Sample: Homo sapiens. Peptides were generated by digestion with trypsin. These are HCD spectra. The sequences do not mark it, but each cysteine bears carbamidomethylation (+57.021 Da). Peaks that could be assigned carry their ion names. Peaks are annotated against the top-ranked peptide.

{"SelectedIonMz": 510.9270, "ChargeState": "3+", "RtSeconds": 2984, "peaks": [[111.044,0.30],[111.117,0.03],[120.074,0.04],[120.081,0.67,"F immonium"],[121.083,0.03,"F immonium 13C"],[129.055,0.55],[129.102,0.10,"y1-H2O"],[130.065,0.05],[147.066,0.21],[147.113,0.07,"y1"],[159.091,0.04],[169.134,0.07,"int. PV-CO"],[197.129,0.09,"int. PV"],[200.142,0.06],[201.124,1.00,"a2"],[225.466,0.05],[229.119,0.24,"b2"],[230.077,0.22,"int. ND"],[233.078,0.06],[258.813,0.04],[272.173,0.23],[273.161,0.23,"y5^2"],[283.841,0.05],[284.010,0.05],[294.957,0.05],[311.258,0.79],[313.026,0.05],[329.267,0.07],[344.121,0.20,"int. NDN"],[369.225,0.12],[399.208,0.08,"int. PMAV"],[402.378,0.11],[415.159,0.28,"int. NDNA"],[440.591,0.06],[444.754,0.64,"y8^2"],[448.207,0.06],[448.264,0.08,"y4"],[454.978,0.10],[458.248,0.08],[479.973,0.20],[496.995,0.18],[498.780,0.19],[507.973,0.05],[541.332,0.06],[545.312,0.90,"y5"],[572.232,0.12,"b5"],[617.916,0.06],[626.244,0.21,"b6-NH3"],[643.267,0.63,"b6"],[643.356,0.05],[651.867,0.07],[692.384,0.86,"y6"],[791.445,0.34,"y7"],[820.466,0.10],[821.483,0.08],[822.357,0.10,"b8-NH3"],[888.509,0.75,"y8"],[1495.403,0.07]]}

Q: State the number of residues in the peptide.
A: It contains 14 residues.

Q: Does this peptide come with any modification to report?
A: No, none to report.

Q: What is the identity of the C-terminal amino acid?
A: Lysine, i.e. K.

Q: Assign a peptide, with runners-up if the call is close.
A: {"DINDNAPVFPMAVK": "99%"}

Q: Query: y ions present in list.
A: y1, y4, y5, y6, y7 and y8.

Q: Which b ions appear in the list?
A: b2, b5 and b6.

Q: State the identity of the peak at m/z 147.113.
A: At m/z 147.113 the ion is y1, which denotes the last residue (K), charge 1+.